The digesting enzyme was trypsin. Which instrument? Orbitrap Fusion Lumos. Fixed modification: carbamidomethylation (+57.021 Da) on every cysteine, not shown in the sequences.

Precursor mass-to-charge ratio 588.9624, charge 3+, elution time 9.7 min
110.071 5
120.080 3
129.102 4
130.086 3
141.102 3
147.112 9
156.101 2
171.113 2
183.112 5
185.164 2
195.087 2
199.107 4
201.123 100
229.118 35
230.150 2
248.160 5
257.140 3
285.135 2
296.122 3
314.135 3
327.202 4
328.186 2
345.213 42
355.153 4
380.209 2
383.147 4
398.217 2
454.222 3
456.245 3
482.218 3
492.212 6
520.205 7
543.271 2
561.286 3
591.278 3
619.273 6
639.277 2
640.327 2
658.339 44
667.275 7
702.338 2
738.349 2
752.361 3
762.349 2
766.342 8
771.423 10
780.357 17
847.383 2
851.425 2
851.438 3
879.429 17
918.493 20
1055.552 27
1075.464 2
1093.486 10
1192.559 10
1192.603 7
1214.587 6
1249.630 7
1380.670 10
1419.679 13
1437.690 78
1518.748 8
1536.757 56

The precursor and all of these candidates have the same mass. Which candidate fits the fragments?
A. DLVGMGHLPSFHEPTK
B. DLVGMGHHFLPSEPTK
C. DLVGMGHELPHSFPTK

DLVGMGHHFLPSEPTK, labeled B.

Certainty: 0.99
Assigned peaks:
- imm H, 110.071
- imm F, 120.080
- y1-H2O, 129.102
- y1-NH3, 130.086
- y1, 147.112
- int(PT-CO), 171.113
- int(GH), 195.087
- int(PT), 199.107
- a2, 201.123
- b2, 229.118
- y2-H2O, 230.150
- y2, 248.160
- int(HF-CO), 257.140
- int(HF), 285.135
- int(PSE-H2O), 296.122
- int(PSE), 314.135
- y3-H2O, 327.202
- b3, 328.186
- y3, 345.213
- int(GMGH), 383.147
- int(HFL), 398.217
- y4-H2O, 456.245
- y5-H2O, 543.271
- y5, 561.286
- y6-H2O, 640.327
- y6, 658.339
- y7, 771.423
- b8, 847.383
- y8, 918.493
- y9, 1055.552
- y10, 1192.603
- y11, 1249.630
- y12, 1380.670
- y13-H2O, 1419.679
- y13, 1437.690
- y14-H2O, 1518.748
- y14, 1536.757